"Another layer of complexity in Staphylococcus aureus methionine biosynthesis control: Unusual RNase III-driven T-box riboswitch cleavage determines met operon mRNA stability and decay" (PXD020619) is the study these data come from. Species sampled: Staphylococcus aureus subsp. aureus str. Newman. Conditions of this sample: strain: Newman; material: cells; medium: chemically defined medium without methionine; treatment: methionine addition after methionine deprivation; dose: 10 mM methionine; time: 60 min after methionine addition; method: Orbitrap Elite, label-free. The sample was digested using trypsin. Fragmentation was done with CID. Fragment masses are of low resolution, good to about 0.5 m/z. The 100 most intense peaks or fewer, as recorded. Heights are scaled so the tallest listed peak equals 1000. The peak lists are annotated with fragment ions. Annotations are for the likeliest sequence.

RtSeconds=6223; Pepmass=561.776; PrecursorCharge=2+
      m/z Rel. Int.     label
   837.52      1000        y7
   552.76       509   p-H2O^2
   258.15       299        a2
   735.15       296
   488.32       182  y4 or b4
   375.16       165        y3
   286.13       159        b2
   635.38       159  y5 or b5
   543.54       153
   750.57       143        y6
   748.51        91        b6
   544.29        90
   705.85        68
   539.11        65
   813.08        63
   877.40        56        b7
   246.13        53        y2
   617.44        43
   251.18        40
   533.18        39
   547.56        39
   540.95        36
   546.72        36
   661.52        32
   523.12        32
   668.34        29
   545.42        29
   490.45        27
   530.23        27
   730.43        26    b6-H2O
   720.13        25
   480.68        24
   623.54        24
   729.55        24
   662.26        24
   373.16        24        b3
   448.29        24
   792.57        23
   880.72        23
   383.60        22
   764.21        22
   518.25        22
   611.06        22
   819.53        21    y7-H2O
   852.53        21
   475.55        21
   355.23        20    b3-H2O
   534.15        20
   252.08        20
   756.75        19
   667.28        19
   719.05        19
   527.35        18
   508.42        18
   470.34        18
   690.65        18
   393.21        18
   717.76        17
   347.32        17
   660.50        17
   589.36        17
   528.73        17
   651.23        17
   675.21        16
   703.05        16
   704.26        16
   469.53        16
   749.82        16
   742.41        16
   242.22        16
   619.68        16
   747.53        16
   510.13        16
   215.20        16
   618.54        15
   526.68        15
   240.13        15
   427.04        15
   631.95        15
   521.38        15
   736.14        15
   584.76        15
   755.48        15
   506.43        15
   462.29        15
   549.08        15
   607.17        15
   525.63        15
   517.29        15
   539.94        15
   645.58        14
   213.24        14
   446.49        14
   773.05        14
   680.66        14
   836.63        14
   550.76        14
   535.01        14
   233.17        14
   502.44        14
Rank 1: (cam)-DLSDFIEAR - 0.75; alternatively D(cam)LSDFIEAR - 0.10
Species: Staphylococcus aureus